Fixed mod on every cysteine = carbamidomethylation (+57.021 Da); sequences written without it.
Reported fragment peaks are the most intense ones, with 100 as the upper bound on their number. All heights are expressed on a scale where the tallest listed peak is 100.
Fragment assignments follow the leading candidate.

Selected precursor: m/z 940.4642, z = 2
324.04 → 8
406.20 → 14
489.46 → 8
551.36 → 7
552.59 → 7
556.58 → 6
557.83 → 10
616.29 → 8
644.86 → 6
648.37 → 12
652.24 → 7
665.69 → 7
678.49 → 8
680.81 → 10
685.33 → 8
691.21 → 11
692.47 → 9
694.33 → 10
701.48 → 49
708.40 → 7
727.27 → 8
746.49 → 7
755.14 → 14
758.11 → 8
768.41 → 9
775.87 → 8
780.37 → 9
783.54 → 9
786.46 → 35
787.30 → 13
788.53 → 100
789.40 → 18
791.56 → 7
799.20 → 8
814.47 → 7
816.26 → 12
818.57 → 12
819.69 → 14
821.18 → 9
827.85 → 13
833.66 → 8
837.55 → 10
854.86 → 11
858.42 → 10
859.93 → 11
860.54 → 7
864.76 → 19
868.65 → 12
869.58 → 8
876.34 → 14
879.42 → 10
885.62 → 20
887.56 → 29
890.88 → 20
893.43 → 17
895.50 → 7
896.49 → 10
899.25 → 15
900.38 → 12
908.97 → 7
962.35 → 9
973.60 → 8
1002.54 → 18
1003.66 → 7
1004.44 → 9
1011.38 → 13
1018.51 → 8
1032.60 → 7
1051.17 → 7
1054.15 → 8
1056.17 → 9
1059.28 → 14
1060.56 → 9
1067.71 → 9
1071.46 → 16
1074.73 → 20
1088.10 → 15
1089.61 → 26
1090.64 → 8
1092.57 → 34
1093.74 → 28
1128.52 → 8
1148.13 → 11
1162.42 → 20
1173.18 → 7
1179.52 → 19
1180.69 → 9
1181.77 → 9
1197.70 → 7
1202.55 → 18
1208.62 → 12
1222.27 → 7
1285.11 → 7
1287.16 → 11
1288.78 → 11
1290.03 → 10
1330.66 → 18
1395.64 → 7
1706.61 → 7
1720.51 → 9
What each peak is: 489.46 y5, 701.48 y7 +PD, 788.53 y8 +S, 887.56 y9 +V, 1002.54 y10 +D, 1089.61 y11 +S, 1202.55 y12 +L, 1330.66 y13 +Q, 678.49 b6, 791.56 b7 +L, 1092.57 b10 +SDV, 1179.52 b11 +S, 860.54 b8-H2O, 789.40 y8 isotope, 1003.66 y10 isotope, 1090.64 y11 isotope, 1093.74 b10 isotope, 1180.69 b11 isotope
Best match: AM[+15.9949]LFAQLSDVSPDGAVSR (fairly high, 90%)
Calculated mass: 1878.9146 Da | Error: -0.4 ppm | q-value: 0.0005 | Source protein: Dipeptidyl-peptidase (TCDM_06384, V5BL63) | Location: 435-452 | Residues whose order the peaks leave open: A1-A5, P12-D13, G14-R18

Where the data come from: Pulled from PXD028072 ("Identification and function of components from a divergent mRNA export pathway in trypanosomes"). The sample under study is from Trypanosoma cruzi Dm28c. The study looks for protein interactors of the mRNA export factors TcSub2 and TceIF4AIII in Trypanosoma cruzi, to find new parts of the trypanosome mRNA maturation and export machinery. Each bait purification is paired with a wild-type control purification. Protease used: trypsin. The spectra were recorded on LTQ Orbitrap XL ETD. The fragment scans are low resolution (about ±0.5 m/z).